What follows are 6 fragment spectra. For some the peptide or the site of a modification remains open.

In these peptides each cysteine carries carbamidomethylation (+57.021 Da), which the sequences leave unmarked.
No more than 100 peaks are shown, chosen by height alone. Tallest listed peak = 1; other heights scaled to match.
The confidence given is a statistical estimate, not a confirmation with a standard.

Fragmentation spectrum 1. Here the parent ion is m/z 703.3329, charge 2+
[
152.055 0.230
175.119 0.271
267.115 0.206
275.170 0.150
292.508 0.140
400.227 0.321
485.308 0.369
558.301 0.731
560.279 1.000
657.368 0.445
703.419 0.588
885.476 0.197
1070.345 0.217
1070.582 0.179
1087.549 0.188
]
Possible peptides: {"GM(ox)GGAMDLVSAPGAR": 0.45, "GMGGAM(ox)DLVSAPGAR": 0.40}
Localization is not certain.
Ion assignments (top candidate): y1 (175.12), y4 (400.23), y6 (558.30), y7 (657.37), y9 (885.48), y11 (1087.55)

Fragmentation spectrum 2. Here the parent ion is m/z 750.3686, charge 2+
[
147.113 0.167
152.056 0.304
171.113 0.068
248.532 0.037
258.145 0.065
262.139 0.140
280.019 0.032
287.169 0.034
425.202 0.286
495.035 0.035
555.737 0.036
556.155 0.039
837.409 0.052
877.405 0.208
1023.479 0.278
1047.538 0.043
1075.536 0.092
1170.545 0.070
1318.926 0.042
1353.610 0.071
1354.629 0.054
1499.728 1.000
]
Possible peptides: {"RFQAMNEVVYDK": 0.90}
Modifications: none | Molecular formula: C66H102N18O20S | Monoisotopic mass: 1498.7238 Da
Ion assignments: y1 (147.11), y2 (262.14), y3 (425.20), b7 (877.41), a9 (1047.54), b9 (1075.54), b11 (1353.61), parent (1499.73)

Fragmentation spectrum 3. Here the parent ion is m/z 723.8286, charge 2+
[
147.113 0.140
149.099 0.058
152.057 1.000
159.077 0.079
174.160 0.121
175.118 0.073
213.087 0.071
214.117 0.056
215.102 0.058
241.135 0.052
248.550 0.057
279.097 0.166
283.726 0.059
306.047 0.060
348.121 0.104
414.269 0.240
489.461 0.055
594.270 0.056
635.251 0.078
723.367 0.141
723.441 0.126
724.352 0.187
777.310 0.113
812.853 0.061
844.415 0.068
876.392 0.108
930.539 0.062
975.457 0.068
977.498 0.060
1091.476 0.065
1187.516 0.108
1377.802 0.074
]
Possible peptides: {"TGTPDVVDWDADR": 0.99}
Modifications: none | Molecular formula: C61H91N17O24 | Monoisotopic mass: 1445.6423 Da
Ion assignments: b2 (159.08), y1 (175.12), y10++ (594.27), y6 (777.31), y7 (876.39), y8 (975.46), y10 (1187.52)

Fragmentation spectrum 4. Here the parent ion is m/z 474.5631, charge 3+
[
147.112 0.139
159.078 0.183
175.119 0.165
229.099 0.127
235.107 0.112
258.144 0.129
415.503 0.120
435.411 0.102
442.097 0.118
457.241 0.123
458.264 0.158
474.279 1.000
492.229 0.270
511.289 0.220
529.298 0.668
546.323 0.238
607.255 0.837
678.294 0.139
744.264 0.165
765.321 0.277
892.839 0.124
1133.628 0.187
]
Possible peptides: {"KLESAQSADSEEK": 0.99}
Modifications: none | Molecular formula: C57H96N16O26 | Monoisotopic mass: 1420.6682 Da
Ion assignments: y1 (147.11), internal SA (159.08), y2-H2O (258.14), b4 (458.26), y4 (492.23), b5-H2O (511.29), b5 (529.30), y5 (607.26), y6 (678.29), y7 (765.32)

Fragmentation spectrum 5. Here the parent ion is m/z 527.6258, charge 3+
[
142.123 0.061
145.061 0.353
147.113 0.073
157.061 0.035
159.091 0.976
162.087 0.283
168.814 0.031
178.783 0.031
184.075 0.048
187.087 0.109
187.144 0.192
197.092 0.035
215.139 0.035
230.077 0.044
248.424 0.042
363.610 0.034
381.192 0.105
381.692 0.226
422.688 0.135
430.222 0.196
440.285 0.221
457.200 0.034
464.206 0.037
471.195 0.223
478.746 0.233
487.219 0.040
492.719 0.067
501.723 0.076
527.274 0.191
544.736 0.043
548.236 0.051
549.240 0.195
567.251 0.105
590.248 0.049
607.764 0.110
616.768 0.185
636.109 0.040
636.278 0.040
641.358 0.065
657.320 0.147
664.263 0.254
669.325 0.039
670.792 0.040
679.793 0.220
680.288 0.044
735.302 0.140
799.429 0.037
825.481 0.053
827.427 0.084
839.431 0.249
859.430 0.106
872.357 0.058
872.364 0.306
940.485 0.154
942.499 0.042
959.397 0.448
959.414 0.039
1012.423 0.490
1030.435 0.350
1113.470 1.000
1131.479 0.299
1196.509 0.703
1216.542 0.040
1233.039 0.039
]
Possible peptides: {"ERELEVALSNPPVK": 0.90}
Modifications: none | Molecular formula: C69H117N19O23 | Monoisotopic mass: 1579.8570 Da
Ion assignments: y1 (147.11), y4 (440.29), y6 (641.36), b5 (657.32), a7 (799.43), y8 (825.48), b7 (827.43)

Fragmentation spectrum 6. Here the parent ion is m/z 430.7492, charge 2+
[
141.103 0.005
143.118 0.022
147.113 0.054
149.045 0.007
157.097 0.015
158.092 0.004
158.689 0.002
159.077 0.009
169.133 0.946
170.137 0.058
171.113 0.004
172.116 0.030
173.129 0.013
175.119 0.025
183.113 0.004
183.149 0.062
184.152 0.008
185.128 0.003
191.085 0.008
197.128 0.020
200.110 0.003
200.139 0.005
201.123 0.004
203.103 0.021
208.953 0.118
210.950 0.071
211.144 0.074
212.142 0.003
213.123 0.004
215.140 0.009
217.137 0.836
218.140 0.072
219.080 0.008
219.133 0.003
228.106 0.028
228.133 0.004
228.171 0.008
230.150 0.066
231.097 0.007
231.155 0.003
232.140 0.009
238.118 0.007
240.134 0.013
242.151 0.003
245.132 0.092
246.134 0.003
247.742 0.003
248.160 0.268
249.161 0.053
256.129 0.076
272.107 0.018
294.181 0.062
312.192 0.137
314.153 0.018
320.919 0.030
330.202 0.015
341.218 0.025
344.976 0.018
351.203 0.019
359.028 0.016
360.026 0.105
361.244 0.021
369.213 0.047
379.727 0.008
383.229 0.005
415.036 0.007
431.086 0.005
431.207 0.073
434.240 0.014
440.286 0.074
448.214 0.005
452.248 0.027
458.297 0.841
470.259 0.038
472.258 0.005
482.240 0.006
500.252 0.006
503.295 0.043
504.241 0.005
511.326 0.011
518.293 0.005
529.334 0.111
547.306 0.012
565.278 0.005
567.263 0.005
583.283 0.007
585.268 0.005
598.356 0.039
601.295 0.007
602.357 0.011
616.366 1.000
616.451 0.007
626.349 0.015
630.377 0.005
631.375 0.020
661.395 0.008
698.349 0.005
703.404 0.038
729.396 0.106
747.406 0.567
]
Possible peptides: {"IMSAPLTK": 0.99}
Modifications: none | Molecular formula: C38H69N9O11S | Monoisotopic mass: 859.4837 Da
Ion assignments: y1 (147.11), internal SA (159.08), internal PL-CO (183.15), internal PL-CO 13C (184.15), internal MS-CO (191.09), internal LT-H2O (197.13), internal PL (211.14), internal LT (215.14), a2 (217.14), a2 13C (218.14), internal MS (219.08), y2-H2O (230.15), y2-H2O 13C (231.16), internal SAP-H2O (238.12), b2 (245.13), b2 13C (246.13), y2 (248.16), internal SAP (256.13), internal PLT-H2O (294.18), internal PLT (312.19), b3-H2O (314.15), y3 (361.24), internal SAPL (369.21), internal APLT (383.23), y4-H2O (440.29), y4 (458.30), a5 (472.26), b5-H2O (482.24), b5 (500.25), y5-H2O (511.33), y5 (529.33), y6-H2O (598.36), y6 (616.37), y7-H2O (729.40), y7 (747.41)

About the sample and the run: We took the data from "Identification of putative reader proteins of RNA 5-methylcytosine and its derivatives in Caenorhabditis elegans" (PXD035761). The sample was taken from Caenorhabditis elegans. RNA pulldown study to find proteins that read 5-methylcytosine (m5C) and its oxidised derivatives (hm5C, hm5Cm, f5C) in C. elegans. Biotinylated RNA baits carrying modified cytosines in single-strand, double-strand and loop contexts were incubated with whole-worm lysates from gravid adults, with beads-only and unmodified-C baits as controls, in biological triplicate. Enzyme used for proteolysis: trypsin. Instrument of acquisition: Q Exactive. Charge deconvolution was applied to those fragments whose charge was readable.